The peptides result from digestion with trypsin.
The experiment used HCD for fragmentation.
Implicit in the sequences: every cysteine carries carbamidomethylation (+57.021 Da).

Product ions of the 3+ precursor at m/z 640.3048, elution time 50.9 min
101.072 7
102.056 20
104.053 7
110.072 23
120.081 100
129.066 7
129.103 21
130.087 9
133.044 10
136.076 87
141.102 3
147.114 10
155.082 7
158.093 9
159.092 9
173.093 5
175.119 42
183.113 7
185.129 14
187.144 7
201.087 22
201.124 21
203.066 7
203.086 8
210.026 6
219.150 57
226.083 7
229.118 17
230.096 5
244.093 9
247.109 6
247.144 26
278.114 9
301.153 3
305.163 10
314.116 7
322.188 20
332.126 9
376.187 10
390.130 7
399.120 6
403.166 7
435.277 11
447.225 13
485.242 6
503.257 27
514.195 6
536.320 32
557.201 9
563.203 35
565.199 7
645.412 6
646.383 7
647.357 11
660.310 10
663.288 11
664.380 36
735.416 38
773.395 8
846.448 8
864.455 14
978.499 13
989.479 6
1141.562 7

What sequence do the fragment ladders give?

The precursor is at m/z 640.3048, its charge is 3+, and its neutral mass is 1917.893 Da.

Start at 19.018 (water plus a proton) and follow the y series from the C-terminus:
y1 175.119: +156.101 = R
y2 322.188: +147.069 = F
y3 435.277: +113.089 = L/I
y4 536.320: +101.043 = T
y5 664.380: +128.060 = Q
y6 735.416: +71.036 = A
y7 864.455: +129.039 = E
y8 978.499: +114.044 = N
y9 1141.562: +163.063 = Y
Going from the last y ion to the whole peptide (MH+): 777.34 = an open gap

b series, read from the N-terminus, beginning at a proton (1.007):
b2 247.144: +246.137 = a gap consistent with F + V
b3 376.187: +129.043 = E
b4 447.225: +71.038 = A

Joining the ladders at b 447.225 and y 1141.562: 331.12 = an open gap

These singly charged ions give only part of the sequence: <gap 246.137>EA<gap 331.12>YNEAQTLFR. Any L could be I.

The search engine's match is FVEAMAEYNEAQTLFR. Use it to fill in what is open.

Gap 246.137 -> FV (246.137)
Gap 331.12 -> MAE (331.120)
Peptide mass: 1917.893 Da (calculated).

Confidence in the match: 99%
Annotation: 120.081 (F immonium), 136.076 (Y immonium), 219.150 (a(2)), 175.119 (y(1)), 735.416 (y(6)), 664.380 (y(5)), 536.320 (y(4)), 247.144 (b(2)), 201.087 (internal EA), 201.124 (internal VE-CO), 322.188 (y(2)), 102.056 (E immonium), 229.118 (internal VE), 864.455 (y(7)), 447.225 (b(4)), 978.499 (y(8)), 435.277 (y(3)), 647.357 (y(5)-NH3), 376.187 (b(3)), 305.163 (y(2)-NH3), 244.093 (internal NE), 278.114 (internal YN), 332.126 (internal EAM), 158.093 (y(1)-NH3), 846.448 (y(7)-H2O), 203.086 (internal AM), 101.072 (Q immonium), 314.116 (internal EAM-H2O), 226.083 (internal NE-H2O), 104.053 (M immonium), 1141.562 (y(9)), 403.166 (internal EAMA), 173.093 (internal EA-CO), 301.153 (internal AQT)